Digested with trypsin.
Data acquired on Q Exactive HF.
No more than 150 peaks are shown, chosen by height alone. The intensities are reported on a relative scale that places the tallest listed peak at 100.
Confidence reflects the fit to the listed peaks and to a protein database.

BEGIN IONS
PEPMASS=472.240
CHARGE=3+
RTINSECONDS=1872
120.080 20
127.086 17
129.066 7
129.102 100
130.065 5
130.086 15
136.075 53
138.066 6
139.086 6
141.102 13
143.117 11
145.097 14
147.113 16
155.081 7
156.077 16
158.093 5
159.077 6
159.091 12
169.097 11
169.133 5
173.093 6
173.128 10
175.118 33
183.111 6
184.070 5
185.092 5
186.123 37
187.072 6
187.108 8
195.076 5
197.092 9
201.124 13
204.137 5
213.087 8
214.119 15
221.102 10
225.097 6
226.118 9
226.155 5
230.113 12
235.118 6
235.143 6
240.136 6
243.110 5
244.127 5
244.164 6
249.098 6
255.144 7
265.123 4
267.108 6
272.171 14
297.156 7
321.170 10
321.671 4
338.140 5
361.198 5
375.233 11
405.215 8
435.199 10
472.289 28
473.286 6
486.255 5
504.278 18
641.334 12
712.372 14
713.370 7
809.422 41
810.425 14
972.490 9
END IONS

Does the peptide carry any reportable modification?
None.

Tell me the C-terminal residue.
The residue is arginine (R).

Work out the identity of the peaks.
175.118: y1 | 375.233: y3 | 504.278: y4 | 641.334: y5 | 321.170: y5(2+) | 712.372: y6 | 809.422: y7 | 405.215: y7(2+) | 972.490: y8 | 230.113: b2 | 158.093: y1-NH3 | 244.127: y4-NH3(2+) | 213.087: b2-NH3 | 435.199: internal-PAHE | 136.075: imm Y | 321.671: y5(2+)+i | 713.370: y6+i | 810.425: y7+i

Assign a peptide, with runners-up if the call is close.
TQNVYPAHEISR
Reliability: 99%
Other possibilities: none

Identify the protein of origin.
V-type proton ATPase subunit a (ALT_5586, A0AAN4PK66, Aspergillus lentulus), residues 11 to 22; it is shared, with other genes numbering 2.

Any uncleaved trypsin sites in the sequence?
None present.

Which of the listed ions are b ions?
b2.